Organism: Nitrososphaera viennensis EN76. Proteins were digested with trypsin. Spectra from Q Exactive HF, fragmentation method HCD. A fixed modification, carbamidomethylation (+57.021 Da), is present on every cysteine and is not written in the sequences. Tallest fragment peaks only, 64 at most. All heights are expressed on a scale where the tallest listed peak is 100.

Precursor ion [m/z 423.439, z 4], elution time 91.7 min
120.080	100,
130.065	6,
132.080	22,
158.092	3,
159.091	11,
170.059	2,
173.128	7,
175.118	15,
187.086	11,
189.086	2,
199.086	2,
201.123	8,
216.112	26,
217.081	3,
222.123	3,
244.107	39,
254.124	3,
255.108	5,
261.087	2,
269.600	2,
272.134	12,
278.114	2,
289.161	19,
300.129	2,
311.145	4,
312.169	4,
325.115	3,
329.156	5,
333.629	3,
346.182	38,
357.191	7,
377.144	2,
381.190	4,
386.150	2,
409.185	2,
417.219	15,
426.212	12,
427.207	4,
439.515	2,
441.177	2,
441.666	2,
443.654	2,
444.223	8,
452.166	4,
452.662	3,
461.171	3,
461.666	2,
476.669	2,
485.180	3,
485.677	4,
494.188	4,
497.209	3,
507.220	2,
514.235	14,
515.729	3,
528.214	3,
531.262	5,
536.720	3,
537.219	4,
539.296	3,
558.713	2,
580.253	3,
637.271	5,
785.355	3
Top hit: GWLSLFSESENAGNR + an aluminium ion in place of three protons (+23.958 Da) (site open)
Probability: 0.90
Source protein: Ammonia monooxygenase subunit B (amoB, A0A060HVN7)
Protein positions: 76-90
Taxon: Nitrososphaera viennensis
Measured neutral mass: 1689.727 Da
Interpreted peaks: 120.080 [imm. F], 244.107 [b2+], 346.182 [y3+], 216.112 [a2+], 289.161 [y2+], 417.219 [y4+], 175.118 [y1+], 514.235 [y5-NH3+], 426.212 [b4-H2O+], 272.134 [y2-NH3+], 159.091 [imm. W], 444.223 [b4+], 201.123 [internal LS], 357.191 [b3+], 173.128 [internal LS-CO], 531.262 [y5+], 329.156 [y3-NH3+], 494.188 [y9++], 485.677 [y9-NH3++], 539.296 [b5-H2O+], 485.180 [y9-H2O++], 158.092 [y1-NH3+], 217.081 [internal SE], 558.713 [y10-H2O++], 441.666 [y8-H2O++], 409.185 [y14++++], 189.086 [internal SE-CO]